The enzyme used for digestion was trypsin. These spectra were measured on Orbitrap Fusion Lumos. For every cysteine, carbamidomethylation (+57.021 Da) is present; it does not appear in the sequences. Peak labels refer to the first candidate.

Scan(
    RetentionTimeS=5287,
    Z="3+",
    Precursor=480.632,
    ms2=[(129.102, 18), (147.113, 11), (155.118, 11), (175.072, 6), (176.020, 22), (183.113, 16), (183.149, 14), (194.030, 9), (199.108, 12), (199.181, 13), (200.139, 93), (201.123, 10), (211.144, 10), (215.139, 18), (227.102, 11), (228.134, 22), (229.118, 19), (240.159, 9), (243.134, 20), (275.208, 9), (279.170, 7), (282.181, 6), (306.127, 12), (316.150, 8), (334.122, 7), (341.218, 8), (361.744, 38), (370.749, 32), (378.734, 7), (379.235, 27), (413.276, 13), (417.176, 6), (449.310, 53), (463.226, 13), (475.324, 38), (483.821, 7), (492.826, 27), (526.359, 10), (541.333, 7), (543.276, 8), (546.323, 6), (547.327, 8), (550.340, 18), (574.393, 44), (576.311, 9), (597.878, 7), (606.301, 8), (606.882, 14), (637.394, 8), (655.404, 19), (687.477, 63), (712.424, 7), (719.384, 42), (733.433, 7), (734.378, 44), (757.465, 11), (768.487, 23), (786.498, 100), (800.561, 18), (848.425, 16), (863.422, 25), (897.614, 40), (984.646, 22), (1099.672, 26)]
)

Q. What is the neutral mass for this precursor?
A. The neutral mass is 1438.874 Da, from (m/z − 1.00728) × 3.

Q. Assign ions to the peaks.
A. 147.113 -> y(1) +K, 275.208 -> y(2) +K, 475.324 -> y(4) +SL, 574.393 -> y(5) +V, 687.477 -> y(6) +L, 800.561 -> y(7) +I, 897.614 -> y(8) +P, 449.310 -> y(8)++, 984.646 -> y(9) +S, 492.826 -> y(9)++, 1099.672 -> y(10) +D, 550.340 -> y(10)++, 606.882 -> y(11)++ +I, 228.134 -> b(2) +NL, 341.218 -> b(3) +I, 543.276 -> b(5) +DS, 129.102 -> y(1)-H2O, 483.821 -> y(9)-H2O++, 541.333 -> y(10)-H2O++, 597.878 -> y(11)-H2O++, 200.139 -> a(2), 183.113 -> int(SL-H2O), 183.149 -> int(PI-CO), 201.123 -> int(SL), 211.144 -> int(PI), 229.118 -> int(ID), 316.150 -> int(IDS), 413.276 -> int(ILVS)

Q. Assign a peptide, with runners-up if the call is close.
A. NLIDSPILVSLKK
Match probability: 0.99
Close rivals: n/a

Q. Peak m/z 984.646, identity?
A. Peak m/z 984.646 -> y(9): the last 9 residues (SPILVSLKK), charge 1+.